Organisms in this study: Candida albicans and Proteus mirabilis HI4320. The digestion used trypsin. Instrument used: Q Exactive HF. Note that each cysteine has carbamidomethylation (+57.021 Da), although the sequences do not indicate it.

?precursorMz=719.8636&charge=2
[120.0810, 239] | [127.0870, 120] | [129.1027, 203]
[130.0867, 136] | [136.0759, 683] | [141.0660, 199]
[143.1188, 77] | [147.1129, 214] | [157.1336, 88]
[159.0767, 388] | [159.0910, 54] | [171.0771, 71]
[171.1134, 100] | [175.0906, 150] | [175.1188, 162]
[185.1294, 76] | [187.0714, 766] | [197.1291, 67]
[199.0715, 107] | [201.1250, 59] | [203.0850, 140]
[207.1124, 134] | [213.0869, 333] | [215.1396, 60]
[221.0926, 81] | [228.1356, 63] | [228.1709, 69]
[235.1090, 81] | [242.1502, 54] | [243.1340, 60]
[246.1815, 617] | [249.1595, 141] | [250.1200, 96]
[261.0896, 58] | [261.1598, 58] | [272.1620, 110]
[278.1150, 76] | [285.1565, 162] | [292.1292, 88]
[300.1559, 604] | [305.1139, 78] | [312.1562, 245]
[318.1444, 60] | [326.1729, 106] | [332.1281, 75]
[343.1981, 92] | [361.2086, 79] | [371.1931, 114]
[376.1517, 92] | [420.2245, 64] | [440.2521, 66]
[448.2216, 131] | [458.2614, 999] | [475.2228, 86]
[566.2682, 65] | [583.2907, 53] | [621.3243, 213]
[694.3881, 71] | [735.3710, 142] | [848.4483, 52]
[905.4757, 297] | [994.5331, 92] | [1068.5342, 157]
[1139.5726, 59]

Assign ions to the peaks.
[(147.1129, "y1"), (246.1815, "y2"), (361.2086, "y3"), (458.2614, "y4"), (621.3243, "y5"), (735.3710, "y6"), (848.4483, "y7"), (905.4757, "y8"), (1068.5342, "y9"), (1139.5726, "y10"), (187.0714, "b2"), (300.1559, "b3"), (371.1931, "b4"), (129.1027, "y1-H2O"), (130.0867, "y1-NH3"), (228.1709, "y2-H2O"), (343.1981, "y3-H2O"), (440.2521, "y4-H2O"), (159.0767, "a2"), (272.1620, "a3"), (143.1188, "internal GL-CO"), (157.1336, "internal LA-CO"), (171.1134, "internal GL"), (185.1294, "internal LA"), (207.1124, "internal AY-CO"), (213.0869, "internal PD"), (215.1396, "internal EL-CO"), (221.0926, "internal YG"), (228.1356, "internal LN"), (235.1090, "internal AY"), (243.1340, "internal EL"), (250.1200, "internal NY-CO"), (278.1150, "internal NY"), (285.1565, "internal GLN"), (292.1292, "internal AYG"), (312.1562, "internal PDV"), (376.1517, "internal YPD"), (448.2216, "internal YGLN"), (475.2228, "internal YPDV"), (136.0759, "Y immonium")]

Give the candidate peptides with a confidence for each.
GELAYGLNYPDVK
Confidence: near certain, 99%
Also possible: none found